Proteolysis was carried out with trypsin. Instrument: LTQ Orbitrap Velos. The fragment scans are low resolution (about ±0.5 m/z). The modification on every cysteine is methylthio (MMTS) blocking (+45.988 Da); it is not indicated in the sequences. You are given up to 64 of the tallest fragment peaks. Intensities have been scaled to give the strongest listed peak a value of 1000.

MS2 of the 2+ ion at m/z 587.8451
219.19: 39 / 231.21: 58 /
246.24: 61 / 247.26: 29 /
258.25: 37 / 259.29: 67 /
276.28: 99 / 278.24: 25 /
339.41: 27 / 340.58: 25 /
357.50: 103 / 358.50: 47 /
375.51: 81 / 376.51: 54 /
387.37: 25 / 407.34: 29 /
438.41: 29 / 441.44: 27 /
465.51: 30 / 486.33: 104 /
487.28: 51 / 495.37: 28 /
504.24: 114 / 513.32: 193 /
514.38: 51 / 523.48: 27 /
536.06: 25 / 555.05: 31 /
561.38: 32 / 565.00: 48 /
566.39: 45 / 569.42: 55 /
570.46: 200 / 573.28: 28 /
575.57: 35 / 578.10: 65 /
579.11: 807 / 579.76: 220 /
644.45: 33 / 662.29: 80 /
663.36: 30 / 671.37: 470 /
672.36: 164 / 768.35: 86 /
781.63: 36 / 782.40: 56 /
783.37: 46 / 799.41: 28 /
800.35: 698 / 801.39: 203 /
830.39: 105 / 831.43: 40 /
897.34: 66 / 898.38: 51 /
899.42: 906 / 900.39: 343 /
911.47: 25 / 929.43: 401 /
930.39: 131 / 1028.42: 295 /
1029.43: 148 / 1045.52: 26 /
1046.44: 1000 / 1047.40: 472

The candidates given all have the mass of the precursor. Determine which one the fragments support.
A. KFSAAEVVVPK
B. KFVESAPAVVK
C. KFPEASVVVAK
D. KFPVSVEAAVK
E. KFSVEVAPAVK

Best fit: B

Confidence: high
Interpreted peaks: 1046.44 y10, 899.42 y9, 579.11 p-H2O++, 800.35 y8, 1047.40 y10 M+1, 671.37 y7, 929.43 b9, 900.39 y9 M+1, 1028.42 b10, 579.76 p-NH3++, 801.39 y8 M+1, 513.32 y5, 672.36 y7 M+1, 1029.43 b10 M+1, 930.39 b9 M+1, 504.24 b4, 830.39 b8, 486.33 b4-H2O, 276.28 b2, 662.29 b6, 246.24 y2, 782.40 y8-H2O, 514.38 y5 M+1, 831.43 b8 M+1, 258.25 b2-H2O, 663.36 b6 M+1, 573.28 b5-H2O, 911.47 b9-H2O